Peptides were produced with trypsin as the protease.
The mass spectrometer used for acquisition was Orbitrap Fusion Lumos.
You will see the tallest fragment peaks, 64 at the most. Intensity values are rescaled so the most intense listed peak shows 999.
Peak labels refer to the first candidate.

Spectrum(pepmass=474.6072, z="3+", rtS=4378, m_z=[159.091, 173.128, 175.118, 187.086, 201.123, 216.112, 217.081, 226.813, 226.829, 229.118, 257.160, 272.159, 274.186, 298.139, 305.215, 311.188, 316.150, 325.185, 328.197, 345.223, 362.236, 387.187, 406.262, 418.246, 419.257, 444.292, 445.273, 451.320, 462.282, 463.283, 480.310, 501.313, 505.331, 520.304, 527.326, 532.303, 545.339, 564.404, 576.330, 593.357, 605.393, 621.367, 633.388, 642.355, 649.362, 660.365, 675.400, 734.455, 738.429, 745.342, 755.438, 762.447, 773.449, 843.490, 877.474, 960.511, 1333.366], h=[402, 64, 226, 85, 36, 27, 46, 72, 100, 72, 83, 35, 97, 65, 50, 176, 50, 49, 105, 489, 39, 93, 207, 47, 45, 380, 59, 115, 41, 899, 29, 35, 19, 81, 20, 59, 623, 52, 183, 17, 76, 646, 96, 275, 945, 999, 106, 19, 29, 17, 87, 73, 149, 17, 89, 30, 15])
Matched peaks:
159.091 → Imm-W
173.128 → internal TV-CO
175.118 → y1
201.123 → internal TV
217.081 → internal DT
229.118 → internal LD
257.160 → y2-NH3
272.159 → internal TVA
274.186 → y2
298.139 → internal DTV-H2O
305.215 → intact tag
316.150 → internal DTV
328.197 → y3-NH3
345.223 → y3
387.187 → internal DTVA
406.262 → b1
444.292 → y4
445.273 → b2-H2O
463.283 → b2
527.326 → y5-H2O
545.339 → y5
621.367 → a3
642.355 → y6-H2O
649.362 → b3
660.365 → y6
734.455 → a4
755.438 → y7-H2O
762.447 → b4
773.449 → y7
877.474 → b5
960.511 → b6-H2O
Leading candidate: [TMTpro]-TGWLDTVAVR
Estimated probability: 0.99
Runners-up: none
PTMs: a TMTpro tag on the N-terminus
Theoretical neutral mass: 1420.7999 Da
Mass error: -0.1 ppm
Explained intensity: 82%
Backbone bonds with an ion: 9 of 9
Precursor neutral mass: 1420.800 Da